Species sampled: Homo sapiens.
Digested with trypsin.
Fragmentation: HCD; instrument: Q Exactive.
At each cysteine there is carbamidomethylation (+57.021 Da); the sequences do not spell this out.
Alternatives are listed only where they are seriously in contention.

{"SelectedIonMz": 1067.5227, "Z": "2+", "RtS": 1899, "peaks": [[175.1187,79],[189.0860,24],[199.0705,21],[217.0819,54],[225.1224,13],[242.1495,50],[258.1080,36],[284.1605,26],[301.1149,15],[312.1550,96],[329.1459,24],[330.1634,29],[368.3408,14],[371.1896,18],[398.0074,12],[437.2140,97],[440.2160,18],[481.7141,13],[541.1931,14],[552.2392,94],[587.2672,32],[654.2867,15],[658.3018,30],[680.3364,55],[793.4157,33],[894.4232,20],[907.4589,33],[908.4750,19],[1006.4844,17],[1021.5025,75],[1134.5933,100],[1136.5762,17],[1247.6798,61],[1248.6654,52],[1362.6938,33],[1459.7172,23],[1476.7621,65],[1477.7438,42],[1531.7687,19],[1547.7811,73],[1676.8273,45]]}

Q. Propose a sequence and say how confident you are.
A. DTLQEANDILNNLKDFDR (0.99)

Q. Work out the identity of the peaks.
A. 175.1187 = y1, 437.2140 = y3, 552.2392 = y4, 680.3364 = y5, 793.4157 = y6, 907.4589 = y7, 1021.5025 = y8, 1134.5933 = y9, 1247.6798 = y10, 1362.6938 = y11, 1476.7621 = y12, 1547.7811 = y13, 1676.8273 = y14, 217.0819 = b2, 330.1634 = b3, 587.2672 = b5, 658.3018 = b6, 1459.7172 = y12-NH3, 894.4232 = y15-NH3^2, 199.0705 = b2-H2O, 312.1550 = b3-H2O, 440.2160 = b4-H2O, 189.0860 = a2, 242.1495 = int. LQ, 258.1080 = int. QE, 301.1149 = int. AND, 329.1459 = int. QEA, 371.1896 = int. LQE